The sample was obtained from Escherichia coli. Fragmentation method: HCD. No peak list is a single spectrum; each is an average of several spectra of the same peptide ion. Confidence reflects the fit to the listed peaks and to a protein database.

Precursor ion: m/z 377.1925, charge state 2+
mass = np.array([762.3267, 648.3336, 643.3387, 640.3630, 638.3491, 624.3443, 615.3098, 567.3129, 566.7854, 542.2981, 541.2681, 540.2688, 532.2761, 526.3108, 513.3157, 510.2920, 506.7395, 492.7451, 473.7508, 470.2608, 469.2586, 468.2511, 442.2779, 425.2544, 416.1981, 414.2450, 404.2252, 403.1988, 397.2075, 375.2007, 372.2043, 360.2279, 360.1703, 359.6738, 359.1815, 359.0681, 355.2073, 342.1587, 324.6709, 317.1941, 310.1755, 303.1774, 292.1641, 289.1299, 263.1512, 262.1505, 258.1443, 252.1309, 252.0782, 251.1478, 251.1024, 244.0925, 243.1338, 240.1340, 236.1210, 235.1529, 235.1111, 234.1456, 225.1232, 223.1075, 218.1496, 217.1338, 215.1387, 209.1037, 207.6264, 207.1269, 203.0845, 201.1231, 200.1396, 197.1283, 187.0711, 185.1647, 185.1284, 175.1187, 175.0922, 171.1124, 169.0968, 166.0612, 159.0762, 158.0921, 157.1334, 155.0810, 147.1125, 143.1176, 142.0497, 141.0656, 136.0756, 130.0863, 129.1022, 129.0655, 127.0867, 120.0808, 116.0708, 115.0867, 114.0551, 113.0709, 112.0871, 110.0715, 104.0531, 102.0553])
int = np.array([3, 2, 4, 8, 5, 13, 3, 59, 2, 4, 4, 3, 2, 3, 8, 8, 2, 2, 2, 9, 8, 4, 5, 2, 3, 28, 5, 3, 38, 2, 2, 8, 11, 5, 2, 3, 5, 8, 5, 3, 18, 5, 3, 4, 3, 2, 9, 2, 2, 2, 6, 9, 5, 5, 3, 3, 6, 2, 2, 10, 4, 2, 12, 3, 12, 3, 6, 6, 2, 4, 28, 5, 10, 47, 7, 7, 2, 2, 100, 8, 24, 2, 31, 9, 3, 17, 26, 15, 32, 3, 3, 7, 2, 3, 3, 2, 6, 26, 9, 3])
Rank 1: DAGISYK - 99%
PTMs: none; Monoisotopic mass: 752.3705 Da; Matched intensity: 43%; Protein's organism: Escherichia coli; Residues whose order the peaks leave open: none
Peaks accounted for: 129.1022 y1-H2O, 130.0863 y1-NH3, 136.0756 imm Y, 147.1125 y1, 159.0762 a2, 187.0711 b2, 240.1340 int GIS-H2O, 244.0925 b3, 258.1443 int GIS, 292.1641 y2-H2O, 310.1755 y2, 397.2075 y3, 510.2920 y4, 567.3129 y5, 638.3491 y6